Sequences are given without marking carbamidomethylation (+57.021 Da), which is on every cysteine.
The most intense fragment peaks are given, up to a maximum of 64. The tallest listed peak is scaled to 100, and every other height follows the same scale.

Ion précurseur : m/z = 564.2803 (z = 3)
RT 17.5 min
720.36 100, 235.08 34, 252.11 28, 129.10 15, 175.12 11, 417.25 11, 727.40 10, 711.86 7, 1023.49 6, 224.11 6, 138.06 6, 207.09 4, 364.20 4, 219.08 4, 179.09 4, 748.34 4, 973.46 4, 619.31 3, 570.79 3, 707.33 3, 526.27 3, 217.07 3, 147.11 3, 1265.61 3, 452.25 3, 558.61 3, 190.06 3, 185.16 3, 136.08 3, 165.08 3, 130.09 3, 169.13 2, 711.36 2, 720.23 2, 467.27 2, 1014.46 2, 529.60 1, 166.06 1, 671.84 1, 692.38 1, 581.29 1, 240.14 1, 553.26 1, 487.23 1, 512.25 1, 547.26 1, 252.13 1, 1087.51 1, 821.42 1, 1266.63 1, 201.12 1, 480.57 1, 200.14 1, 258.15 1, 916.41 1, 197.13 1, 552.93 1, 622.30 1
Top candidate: NHPVRNPQESDLER (prob. 99%)
Modified residues: none
Calculated monoisotopic mass: 1689.8183 Da
Precursor mass error: +0.5 ppm
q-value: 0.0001
Precursor neutral mass: 1689.819 Da
Residues the ladder does not order: R5-N6, P7-E9, S10-D11, L12-E13
Annotated peaks:
| m/z | ion |
|---|---|
| 720.36 | y12^2 |
| 235.08 | b2-17 |
| 252.11 | b2 |
| 175.12 | y1 |
| 417.25 | y3 |
| 711.86 | y12-17^2 |
| 224.11 | a2 |
| 973.46 | y8 |
| 619.31 | y5 |
| 526.27 | y13^3 |
| 558.61 | precursor-17^3 |
| 169.13 | internal PV-28 |
| 711.36 | y12-18^2 |
| 467.27 | internal PVRN |
| 671.84 | y11^2 |
| 692.38 | internal PVRNPQ |
| 487.23 | y8^2 |
| 197.13 | internal PV |
| 622.30 | y10^2 |

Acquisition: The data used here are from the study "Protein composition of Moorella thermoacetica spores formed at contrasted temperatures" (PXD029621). The origin of the sample is Moorella thermoacetica ATCC 39073. Protein cleavage by trypsin. MS instrument: Exactive Plus | fragmentation: HCD.